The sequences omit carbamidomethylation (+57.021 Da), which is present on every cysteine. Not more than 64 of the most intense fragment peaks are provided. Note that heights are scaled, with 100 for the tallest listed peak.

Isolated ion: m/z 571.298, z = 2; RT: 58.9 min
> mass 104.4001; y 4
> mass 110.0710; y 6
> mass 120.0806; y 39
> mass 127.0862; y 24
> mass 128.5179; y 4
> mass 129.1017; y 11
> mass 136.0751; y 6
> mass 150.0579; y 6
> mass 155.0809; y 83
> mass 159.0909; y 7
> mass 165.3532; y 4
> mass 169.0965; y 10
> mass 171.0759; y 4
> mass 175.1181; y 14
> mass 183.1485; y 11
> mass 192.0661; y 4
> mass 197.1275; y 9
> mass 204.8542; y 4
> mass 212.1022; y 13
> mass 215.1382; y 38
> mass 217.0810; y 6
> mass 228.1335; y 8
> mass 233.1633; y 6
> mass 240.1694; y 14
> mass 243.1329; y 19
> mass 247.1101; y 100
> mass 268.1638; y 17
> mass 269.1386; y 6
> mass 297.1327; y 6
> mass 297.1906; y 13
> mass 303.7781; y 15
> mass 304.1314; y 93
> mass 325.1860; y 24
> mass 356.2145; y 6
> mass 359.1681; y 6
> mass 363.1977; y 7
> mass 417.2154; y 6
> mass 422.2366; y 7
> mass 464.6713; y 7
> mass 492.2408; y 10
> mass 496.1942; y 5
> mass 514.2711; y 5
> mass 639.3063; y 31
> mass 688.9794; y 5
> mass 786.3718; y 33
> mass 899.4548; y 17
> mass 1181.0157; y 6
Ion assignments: 175.1181 y1 | 363.1977 y3 | 492.2408 y4 | 639.3063 y5 | 786.3718 y6 | 899.4548 y7 | 243.1329 b2 | 356.2145 b3 | 215.1382 a2 | 120.0806 imm. F
First choice: ELLFFESTR
Confidence in the match: 99%
Modified residues: none | Calculated mass: 1140.5815 Da | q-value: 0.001 | From protein: Prolyl endopeptidase FAP-like isoform X1 (LOC116288625, A0A6P8HFE3) | Stretches of unproven order: E1-L2, S7-T8

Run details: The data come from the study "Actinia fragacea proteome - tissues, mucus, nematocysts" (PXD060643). Organism(s): Actinia fragacea. Sample conditions: extract: SDT buffer protein extract, trypsin digest. enzyme=trypsin. Mass spectrometer Q Exactive HF, fragmentation HCD.